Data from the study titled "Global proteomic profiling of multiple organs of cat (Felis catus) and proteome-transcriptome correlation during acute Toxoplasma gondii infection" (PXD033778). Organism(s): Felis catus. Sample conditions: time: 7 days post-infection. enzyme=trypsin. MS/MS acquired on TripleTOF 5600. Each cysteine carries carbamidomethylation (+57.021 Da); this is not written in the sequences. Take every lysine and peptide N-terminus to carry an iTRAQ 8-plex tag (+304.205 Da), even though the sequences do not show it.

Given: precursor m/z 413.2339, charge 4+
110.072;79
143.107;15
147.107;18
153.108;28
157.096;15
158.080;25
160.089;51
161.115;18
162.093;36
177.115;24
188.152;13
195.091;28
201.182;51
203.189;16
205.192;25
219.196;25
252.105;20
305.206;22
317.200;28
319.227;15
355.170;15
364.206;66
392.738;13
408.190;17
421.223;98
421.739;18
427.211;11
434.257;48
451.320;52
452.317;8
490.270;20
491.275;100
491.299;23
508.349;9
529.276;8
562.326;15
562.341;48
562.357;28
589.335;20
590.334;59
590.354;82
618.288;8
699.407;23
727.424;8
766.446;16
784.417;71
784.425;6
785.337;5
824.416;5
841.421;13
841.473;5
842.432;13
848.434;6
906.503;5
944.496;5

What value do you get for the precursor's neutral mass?
1648.906 Da, calculated as (m/z − 1.00728) × 4.

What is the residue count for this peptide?
A total of 10 residues.

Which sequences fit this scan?
EGVHGGMINK (confident)

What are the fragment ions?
{"Imm-H": 110.072, "b4^2+": 364.206, "b6^2+": 421.223, "b1": 434.257, "y1": 451.320, "b2": 491.275, "a3": 562.357, "b3": 590.354, "b5": 784.425, "y6-NH3": 906.503}

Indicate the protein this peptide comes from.
Profilin (PFN1, A0ABI7ZTY4), residues 158 to 167; the same sequence is also encoded elsewhere (other genes: 1).

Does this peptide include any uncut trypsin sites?
No.